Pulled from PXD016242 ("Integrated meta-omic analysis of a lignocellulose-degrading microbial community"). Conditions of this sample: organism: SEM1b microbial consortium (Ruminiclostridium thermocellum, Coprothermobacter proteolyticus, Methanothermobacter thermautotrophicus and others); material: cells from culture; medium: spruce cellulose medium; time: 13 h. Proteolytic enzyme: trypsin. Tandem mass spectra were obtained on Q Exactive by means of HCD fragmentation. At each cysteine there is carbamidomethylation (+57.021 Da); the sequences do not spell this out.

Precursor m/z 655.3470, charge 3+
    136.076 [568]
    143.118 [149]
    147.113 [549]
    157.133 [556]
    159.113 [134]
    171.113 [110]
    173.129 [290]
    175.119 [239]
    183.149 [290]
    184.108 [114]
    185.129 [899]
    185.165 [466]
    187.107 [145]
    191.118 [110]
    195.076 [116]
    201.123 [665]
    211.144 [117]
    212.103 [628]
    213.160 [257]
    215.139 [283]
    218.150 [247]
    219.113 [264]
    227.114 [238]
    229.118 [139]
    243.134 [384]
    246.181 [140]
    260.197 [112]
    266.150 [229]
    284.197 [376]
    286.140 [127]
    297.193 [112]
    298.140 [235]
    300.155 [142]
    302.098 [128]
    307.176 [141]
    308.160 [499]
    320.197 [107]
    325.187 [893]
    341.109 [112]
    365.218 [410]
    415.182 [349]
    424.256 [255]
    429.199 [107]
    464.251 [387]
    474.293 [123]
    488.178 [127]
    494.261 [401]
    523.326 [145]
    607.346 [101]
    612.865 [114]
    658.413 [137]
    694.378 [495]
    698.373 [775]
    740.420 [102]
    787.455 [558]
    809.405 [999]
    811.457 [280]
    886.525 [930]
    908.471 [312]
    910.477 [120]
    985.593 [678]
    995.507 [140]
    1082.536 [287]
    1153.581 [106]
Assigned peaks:
  147.113 y1 +K
  218.150 y2 +A
  365.218 y3 +F
  494.261 y4 +E
  607.346 y5 +I
  694.378 y6 +S
  809.405 y7 +D
  908.471 y8 +V
  995.507 y9 +S
  1082.536 y10 +S
  1153.581 y11 +A
  185.129 b2 +IA
  284.197 b3 +V
  698.373 b7
  811.457 b8 +I
  201.123 y2-17
  157.133 a2
  286.140 int GDI
  300.155 int LEG
  302.098 int EGD
  415.182 int LEGD
ID: IAVLEGDIASSVDSIEFAK
Est. probability: 0.99
PTMs: none; Formula: C87H142N20O31; Matched intensity: 42%; Bond coverage: 14 of 18; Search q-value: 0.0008; Source protein: Hydrogenase accessory protein HypB (hypB, B5Y922); Residues whose order the peaks leave open: I1-A2, L4-D7